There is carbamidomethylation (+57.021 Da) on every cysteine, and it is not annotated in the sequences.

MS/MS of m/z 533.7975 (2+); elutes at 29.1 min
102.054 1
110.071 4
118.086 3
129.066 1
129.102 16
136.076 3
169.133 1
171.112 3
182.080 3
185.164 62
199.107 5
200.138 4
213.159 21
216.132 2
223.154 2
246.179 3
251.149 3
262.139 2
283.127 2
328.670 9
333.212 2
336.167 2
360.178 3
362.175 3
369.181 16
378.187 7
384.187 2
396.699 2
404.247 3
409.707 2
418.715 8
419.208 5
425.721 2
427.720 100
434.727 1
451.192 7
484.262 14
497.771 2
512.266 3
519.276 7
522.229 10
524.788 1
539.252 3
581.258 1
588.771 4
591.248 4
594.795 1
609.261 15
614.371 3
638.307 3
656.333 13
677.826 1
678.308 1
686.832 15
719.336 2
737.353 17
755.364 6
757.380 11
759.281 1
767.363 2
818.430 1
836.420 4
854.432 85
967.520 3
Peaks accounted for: 110.071 = H immonium, 118.086 = y1, 171.112 = internal PT-CO, 185.164 = a2, 199.107 = internal PT, 213.159 = b2, 216.132 = internal SK, 246.179 = y2, 328.670 = y6^2, 333.212 = y3, 336.167 = internal PTH, 404.247 = y4, 418.715 = y8-H2O^2, 419.208 = y8-NH3^2, 427.720 = y8^2, 451.192 = internal PTHD, 484.262 = y9^2, 519.276 = y5, 522.229 = internal PTHDA, 524.788 = prec-H2O^2, 609.261 = internal PTHDAS, 656.333 = y6, 757.380 = y7, 836.420 = y8-H2O, 854.432 = y8, 967.520 = y9
Possible sequences:
1. VLPTHDASKV, probability 99%
Modified residues: none
Elemental formula: C47H79N13O15
Mass error: -1.3 ppm
Bond coverage: 9 of 9
From protein: Filamin-A (FLNA, P21333)
Location: 1539-1548
Taxon: Homo sapiens
Measured neutral mass: 1065.580 Da

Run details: The specimen is from Homo sapiens. MS/MS fragmentation: HCD.